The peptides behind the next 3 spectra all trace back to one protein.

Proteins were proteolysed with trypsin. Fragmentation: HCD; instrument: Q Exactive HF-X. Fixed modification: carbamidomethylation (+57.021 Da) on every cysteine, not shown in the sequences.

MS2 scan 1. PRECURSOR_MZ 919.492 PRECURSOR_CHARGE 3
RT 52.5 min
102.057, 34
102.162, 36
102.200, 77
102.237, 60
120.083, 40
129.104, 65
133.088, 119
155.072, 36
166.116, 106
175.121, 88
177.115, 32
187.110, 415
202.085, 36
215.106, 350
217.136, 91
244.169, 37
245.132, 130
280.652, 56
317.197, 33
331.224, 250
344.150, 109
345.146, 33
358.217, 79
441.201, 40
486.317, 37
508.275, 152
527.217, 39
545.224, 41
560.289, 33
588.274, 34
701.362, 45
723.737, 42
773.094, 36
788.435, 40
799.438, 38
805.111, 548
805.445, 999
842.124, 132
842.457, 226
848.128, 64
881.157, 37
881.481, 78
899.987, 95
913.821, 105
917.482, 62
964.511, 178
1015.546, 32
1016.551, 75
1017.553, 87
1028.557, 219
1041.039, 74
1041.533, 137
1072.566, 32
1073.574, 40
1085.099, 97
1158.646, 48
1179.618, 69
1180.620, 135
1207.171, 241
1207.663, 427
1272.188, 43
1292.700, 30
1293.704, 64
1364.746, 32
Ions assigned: 175.121 y1 | 331.224 y2 | 166.116 y2 2+ | 280.652 y4 2+ | 1015.546 y8 | 508.275 y8 2+ | 899.987 y15 2+ | 964.511 y16 2+ | 1028.557 y17 2+ | 1085.099 y18 2+ | 1158.646 y19 2+ | 1207.171 y20 2+ | 805.111 y20 3+ | 848.128 y21 3+ | 215.106 b2 | 344.150 b3 | 441.201 b4 | 588.274 b5 | 701.362 b6 | 805.445 b14-NH3 2+ | 187.110 a2 | 913.821 precursor-NH3 3+ | 345.146 int(TDQ) | 358.217 int(PFL) | 486.317 int(PFLK) | 102.057 imm. E | 120.083 imm. F | 1207.663 y20 2+ 13C
Leading candidate: DVEPFLKENQVLITDQVVENDRR [99%]
Looks chimeric with: EDTQALYVEAETAVAAR, 2+, precursor 918.96. Ions: 317.197 y3 | 545.224 b5 | 788.435 y8 | 917.482 y9 | 1016.551 y10 | 1179.618 y11 | 1292.700 y12

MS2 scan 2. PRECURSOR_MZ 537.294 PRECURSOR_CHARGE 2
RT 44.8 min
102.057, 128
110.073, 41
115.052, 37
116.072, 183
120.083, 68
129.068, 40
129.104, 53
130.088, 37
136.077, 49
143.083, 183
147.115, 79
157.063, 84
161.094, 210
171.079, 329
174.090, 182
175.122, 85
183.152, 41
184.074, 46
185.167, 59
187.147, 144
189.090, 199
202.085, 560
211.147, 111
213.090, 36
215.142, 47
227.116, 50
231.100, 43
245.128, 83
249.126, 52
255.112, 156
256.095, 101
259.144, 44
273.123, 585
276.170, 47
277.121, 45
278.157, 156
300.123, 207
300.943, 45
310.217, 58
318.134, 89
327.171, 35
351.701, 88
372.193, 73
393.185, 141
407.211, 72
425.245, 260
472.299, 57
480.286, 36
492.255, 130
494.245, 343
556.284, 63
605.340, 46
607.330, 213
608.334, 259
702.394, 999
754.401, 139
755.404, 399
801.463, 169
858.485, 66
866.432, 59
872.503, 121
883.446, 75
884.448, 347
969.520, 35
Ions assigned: 147.115 y1 | 278.157 y2 | 393.185 y3 | 492.255 y4 | 605.340 y5 | 702.394 y6 | 351.701 y6 2+ | 801.463 y7 | 872.503 y8 | 202.085 b2 | 273.123 b3 | 372.193 b4 | 129.104 y1-H2O | 130.088 y1-NH3 | 184.074 b2-H2O | 255.112 b3-H2O | 256.095 b3-NH3 | 174.090 a2 | 245.128 a3 | 183.152 int(PL-CO) | 211.147 int(PL) | 310.217 int(VPL) | 425.245 int(PLVD) | 556.284 int(PLVDM)
Leading candidate: NSAVPLVDMK [99%]

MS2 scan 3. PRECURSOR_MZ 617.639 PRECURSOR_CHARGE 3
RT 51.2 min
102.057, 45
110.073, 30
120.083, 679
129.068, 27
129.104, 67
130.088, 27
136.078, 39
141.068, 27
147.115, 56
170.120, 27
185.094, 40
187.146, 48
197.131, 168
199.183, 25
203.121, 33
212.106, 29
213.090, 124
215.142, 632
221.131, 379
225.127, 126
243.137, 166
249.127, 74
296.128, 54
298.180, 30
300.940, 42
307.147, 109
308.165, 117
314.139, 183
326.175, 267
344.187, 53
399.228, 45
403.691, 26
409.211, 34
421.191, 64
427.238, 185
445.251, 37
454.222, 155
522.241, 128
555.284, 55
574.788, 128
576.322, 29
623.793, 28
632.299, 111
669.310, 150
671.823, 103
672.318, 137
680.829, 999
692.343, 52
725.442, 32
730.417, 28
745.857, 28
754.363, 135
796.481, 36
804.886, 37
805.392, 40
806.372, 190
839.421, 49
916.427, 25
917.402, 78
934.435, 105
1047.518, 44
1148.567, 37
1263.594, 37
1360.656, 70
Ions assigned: 147.115 y1 | 307.147 y2 | 421.191 y3 | 522.241 y4 | 669.310 y5 | 806.372 y6 | 403.691 y6 2+ | 934.435 y7 | 1047.518 y8 | 1148.567 y9 | 574.788 y9 2+ | 1263.594 y10 | 632.299 y10 2+ | 1360.656 y11 | 680.829 y11 2+ | 754.363 y12 2+ | 804.886 y13 2+ | 243.137 b2 | 344.187 b3 | 129.104 y1-H2O | 130.088 y1-NH3 | 916.427 y7-H2O | 917.402 y7-NH3 | 623.793 y10-NH3 2+ | 671.823 y11-H2O 2+ | 672.318 y11-NH3 2+ | 745.857 y12-NH3 2+ | 225.127 b2-H2O | 326.175 b3-H2O | 102.057 a1 | 215.142 a2 | 185.094 int(PD-CO) | 213.090 int(PD) | 221.131 int(TF-CO) | 249.127 int(TF) | 296.128 int(PDT-H2O) | 314.139 int(PDT) | 555.284 int(PDTIQ) | 692.343 int(PDTIQH) | 110.073 imm. H | 120.083 imm. F | 805.392 y13 2+ 13C
Leading candidate: ELTFPDTIQHFTNCK [99%]

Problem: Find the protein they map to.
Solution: 2,3,4,5-tetrahydropyridine-2,6-dicarboxylate N-acetyltransferase (dapD, A0A2R8A1P9, Carnobacterium divergens).

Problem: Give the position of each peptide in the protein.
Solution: ELTFPDTIQHFTNCK (29-43), DVEPFLKENQVLITDQVVENDRR (53-75), NSAVPLVDMK (76-85).

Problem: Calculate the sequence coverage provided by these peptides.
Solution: Out of 233 residues, 48; that is 21%.